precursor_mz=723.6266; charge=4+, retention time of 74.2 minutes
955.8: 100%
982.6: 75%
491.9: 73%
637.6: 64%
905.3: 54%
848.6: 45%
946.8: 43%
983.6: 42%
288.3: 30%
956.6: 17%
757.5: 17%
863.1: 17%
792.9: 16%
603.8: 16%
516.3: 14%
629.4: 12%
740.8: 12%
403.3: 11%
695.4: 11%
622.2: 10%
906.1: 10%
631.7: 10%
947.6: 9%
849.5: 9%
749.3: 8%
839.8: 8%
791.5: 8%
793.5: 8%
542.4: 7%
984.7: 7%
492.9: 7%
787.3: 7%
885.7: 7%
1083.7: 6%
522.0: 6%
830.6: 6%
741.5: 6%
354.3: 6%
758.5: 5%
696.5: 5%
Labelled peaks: y2 at 288.3; y3 at 403.3; y8++ at 491.9; y4 at 516.3; y9++ at 542.4; y5 at 629.4; b9++ at 740.8; y6 at 757.5; y6 M+1 at 758.5; b10++ at 791.5; b11++ at 848.6; y7 at 885.7; b12++ at 905.3; b13-H2O++ at 946.8; b13++ at 955.8; y8 at 982.6; y8 M+1 at 983.6; y9 at 1083.7
Top hit: [+304.2054]-NFYNEHEEITNLTPQQLIDLR
Conf.: high
Chemical formula: C121[13C]7H199N34[15N]O41
Calculated mass: 2890.4768 Da
Intensity explained: 68%
Cleavages seen: 11 of 20
Protein match: ATP-dependent RNA helicase DDX42 (Ddx42, A0A8I5ZLP6)
Protein positions: 270-290
Order not shown by the fragments: N1-I9, L20-R21

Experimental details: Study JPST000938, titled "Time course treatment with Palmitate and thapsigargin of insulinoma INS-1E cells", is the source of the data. The origin of the sample is Rattus rattus. Recorded for this sample: material: INS-1E insulinoma cells; strain: INS-1E. Digested with trypsin. MS instrument: LTQ Orbitrap Velos | fragmentation: CID. The fragment scans are low resolution (about ±0.5 m/z).